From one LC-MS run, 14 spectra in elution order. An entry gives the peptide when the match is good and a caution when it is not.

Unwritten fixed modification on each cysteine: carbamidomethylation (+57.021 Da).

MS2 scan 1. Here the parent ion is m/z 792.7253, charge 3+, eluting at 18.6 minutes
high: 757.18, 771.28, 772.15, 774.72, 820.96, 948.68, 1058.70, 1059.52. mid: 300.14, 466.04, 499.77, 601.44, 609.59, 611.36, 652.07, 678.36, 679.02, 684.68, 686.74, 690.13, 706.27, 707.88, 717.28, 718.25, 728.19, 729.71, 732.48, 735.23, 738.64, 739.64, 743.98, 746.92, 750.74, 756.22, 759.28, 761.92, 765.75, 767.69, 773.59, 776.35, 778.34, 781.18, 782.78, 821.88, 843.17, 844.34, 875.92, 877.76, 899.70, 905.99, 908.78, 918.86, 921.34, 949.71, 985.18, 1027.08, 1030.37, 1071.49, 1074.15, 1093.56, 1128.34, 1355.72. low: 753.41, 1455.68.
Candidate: unassigned

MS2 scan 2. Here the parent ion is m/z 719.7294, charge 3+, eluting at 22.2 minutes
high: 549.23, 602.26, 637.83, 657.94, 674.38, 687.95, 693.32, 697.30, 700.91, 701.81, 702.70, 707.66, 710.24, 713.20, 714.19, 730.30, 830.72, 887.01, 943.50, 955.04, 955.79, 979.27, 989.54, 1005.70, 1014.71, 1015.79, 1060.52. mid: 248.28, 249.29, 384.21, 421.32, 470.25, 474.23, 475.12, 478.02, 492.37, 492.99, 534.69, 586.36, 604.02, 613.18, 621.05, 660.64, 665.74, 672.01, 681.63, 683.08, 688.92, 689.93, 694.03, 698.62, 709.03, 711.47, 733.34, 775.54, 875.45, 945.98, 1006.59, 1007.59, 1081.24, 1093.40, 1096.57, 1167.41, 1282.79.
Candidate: unassigned

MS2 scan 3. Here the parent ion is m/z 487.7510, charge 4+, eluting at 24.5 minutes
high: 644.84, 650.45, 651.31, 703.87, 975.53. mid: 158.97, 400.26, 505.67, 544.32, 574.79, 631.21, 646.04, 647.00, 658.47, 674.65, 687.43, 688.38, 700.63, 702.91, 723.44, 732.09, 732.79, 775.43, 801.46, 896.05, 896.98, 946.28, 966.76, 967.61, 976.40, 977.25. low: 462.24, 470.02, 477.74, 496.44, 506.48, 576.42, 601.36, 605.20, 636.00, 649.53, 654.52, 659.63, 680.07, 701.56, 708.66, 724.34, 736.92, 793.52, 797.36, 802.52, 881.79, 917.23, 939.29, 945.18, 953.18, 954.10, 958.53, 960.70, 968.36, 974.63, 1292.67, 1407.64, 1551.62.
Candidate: unknown

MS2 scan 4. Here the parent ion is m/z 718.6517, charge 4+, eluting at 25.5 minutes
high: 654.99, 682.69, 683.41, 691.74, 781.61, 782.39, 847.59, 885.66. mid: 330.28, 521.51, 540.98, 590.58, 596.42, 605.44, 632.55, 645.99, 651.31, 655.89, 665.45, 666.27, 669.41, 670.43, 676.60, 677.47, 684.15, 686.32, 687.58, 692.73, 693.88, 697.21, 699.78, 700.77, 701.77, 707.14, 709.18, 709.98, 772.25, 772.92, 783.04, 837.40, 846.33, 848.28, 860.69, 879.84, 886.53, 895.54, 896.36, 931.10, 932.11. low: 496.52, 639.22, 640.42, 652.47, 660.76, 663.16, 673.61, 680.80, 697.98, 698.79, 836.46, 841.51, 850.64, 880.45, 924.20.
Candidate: unassigned

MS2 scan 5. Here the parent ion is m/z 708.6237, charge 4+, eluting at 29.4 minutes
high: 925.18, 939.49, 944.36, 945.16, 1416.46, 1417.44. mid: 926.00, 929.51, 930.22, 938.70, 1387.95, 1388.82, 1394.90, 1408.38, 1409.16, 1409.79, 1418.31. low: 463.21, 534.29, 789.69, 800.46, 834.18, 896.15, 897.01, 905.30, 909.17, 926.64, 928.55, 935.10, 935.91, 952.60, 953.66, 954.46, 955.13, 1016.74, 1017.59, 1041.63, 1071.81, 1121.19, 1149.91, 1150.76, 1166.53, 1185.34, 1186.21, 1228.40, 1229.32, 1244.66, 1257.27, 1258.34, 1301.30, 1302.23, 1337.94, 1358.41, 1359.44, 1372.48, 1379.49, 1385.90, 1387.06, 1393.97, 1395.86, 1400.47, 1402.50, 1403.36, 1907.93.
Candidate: no reliable match

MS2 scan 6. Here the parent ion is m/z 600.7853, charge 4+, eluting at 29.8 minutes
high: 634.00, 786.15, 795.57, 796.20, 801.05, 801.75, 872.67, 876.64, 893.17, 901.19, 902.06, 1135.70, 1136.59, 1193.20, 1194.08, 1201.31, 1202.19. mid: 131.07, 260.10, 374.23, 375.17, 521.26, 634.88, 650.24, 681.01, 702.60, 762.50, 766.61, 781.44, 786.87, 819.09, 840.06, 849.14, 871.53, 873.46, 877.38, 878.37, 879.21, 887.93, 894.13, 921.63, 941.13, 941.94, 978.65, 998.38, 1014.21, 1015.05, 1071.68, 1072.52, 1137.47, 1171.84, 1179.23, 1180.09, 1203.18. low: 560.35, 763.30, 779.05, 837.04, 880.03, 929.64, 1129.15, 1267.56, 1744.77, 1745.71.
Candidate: not identified

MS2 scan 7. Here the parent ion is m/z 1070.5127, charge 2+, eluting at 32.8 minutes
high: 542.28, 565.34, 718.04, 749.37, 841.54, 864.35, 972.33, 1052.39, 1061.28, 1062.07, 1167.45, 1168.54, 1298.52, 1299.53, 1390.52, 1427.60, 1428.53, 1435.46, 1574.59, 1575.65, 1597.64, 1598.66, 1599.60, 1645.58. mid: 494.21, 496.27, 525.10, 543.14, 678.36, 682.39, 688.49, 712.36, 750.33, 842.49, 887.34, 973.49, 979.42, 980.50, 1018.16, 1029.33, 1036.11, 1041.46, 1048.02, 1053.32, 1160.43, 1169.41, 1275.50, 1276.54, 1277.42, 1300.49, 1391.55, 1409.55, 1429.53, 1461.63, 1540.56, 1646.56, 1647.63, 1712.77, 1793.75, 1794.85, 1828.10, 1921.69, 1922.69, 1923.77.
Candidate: no peptide assigned

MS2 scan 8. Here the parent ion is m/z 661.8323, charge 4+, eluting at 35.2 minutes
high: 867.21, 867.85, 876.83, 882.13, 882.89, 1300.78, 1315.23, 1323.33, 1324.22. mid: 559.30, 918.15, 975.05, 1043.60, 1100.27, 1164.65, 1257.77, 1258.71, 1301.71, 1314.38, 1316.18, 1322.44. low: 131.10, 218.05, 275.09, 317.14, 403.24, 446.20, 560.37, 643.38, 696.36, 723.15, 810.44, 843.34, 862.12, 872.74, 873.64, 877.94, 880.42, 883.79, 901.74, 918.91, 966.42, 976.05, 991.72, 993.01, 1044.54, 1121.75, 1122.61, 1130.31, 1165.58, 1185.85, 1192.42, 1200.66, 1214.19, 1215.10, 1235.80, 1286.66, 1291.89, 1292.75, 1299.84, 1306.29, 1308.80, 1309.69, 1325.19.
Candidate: unknown

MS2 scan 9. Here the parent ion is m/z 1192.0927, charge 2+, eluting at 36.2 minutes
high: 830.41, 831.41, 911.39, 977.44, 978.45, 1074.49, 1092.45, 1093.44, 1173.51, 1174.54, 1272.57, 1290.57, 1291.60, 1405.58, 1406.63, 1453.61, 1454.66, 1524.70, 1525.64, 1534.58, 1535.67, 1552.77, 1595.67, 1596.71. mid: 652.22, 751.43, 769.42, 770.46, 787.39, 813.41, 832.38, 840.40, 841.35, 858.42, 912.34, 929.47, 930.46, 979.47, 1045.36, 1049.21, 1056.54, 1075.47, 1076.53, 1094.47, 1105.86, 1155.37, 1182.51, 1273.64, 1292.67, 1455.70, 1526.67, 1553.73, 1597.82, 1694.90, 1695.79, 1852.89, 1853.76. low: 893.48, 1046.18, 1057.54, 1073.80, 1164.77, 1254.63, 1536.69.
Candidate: none found

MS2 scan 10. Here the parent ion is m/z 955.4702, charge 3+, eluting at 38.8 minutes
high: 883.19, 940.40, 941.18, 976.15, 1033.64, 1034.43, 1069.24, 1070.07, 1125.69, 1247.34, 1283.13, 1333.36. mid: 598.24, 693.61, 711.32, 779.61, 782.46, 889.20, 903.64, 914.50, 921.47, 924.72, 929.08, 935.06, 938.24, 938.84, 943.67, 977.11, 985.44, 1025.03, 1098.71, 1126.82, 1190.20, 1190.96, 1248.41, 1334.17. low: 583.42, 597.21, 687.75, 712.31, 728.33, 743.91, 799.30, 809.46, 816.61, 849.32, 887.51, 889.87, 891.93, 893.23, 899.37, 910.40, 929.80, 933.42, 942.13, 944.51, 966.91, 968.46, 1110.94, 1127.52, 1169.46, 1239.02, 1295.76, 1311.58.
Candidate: unknown

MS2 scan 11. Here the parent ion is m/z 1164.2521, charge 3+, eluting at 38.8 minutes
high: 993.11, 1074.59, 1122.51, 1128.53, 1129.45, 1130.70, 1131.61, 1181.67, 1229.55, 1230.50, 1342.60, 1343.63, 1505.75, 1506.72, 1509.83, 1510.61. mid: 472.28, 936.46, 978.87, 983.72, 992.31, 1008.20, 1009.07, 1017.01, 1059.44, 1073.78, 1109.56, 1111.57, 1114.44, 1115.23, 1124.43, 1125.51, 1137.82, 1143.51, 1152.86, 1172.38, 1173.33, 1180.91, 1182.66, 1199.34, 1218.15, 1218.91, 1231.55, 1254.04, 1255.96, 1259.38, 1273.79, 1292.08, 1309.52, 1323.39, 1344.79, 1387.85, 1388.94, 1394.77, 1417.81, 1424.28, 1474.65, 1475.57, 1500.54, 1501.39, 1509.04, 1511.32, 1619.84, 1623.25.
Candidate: not identified

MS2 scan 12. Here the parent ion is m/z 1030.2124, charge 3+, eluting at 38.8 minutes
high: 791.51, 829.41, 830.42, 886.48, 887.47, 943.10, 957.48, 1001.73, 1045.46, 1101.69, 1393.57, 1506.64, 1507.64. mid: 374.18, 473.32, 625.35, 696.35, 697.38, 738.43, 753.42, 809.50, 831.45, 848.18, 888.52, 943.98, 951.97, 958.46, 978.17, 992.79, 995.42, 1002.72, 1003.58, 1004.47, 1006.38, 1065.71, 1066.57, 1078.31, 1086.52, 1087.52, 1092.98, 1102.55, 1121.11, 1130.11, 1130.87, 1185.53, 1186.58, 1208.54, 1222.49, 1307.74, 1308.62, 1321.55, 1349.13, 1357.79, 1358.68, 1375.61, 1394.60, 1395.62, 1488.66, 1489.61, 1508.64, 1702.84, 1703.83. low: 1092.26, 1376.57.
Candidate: IGM(ox)TQIFTENGTVVPVTVVEAGPCVVVQK
Probability correct: 90%
Theoretical neutral mass: 3087.5984 Da; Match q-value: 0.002
Fragment matches:
- y3, 374.18
- y4, 473.32
- y7, 829.41
- y8, 886.48
- y9, 957.48
- y10, 1086.52
- y11, 1185.53
- y15 2+, 791.51
- y28 2+, 1488.66
- b11, 1208.54
- b16, 1703.83
- b20 2+, 1066.57
- b21 2+, 1101.69
- b21-H2O 2+, 1092.98
- b26-H2O 2+, 1349.13
- y7 isotope, 830.42
- y8 isotope, 887.47
- y9 isotope, 958.46
- y10 isotope, 1087.52
- y11 isotope, 1186.58

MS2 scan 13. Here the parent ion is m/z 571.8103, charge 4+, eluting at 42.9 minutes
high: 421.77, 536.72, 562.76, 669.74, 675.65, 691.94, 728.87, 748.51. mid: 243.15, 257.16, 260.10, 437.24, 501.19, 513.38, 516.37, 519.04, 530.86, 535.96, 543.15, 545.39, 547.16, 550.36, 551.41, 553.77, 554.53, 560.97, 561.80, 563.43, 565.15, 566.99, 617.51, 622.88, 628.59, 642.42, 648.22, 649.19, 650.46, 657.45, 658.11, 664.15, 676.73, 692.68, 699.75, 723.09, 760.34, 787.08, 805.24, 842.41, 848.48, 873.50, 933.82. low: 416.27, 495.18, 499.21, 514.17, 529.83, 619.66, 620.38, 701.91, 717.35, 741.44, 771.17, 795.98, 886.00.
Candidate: no peptide assigned

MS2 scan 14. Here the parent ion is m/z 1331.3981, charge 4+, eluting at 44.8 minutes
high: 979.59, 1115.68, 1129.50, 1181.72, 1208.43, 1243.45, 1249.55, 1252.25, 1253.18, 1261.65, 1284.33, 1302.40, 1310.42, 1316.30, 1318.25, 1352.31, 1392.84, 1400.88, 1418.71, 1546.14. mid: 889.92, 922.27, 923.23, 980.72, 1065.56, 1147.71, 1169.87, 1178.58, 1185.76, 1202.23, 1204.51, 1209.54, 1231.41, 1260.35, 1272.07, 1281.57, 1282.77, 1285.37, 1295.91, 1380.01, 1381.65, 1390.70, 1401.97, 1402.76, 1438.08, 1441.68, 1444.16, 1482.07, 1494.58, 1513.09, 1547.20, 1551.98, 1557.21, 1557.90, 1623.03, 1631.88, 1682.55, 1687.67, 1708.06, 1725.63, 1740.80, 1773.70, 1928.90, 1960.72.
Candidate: not identified

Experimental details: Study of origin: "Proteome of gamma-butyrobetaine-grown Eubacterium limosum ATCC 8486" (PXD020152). Biological source: Eubacterium limosum. Cells lysed (RIPA, urea/thiourea), TCA precipitated, reduced, alkylated, trypsin digested; online 2D LC (high-pH C18 in 8 fractions, then low-pH C18) on Orbitrap Fusion, data-dependent MS/MS. The sample: strain: ATCC 8486; genome: CP019962.1; material: cells; treatment: gamma-butyrobetaine as growth substrate; dose: 50 mM; medium: defined anaerobic low salt medium. Peptides were produced with trypsin as the protease. Spectrometer: Orbitrap Fusion. Low-resolution MS/MS; allow 0.5 m/z on fragment masses.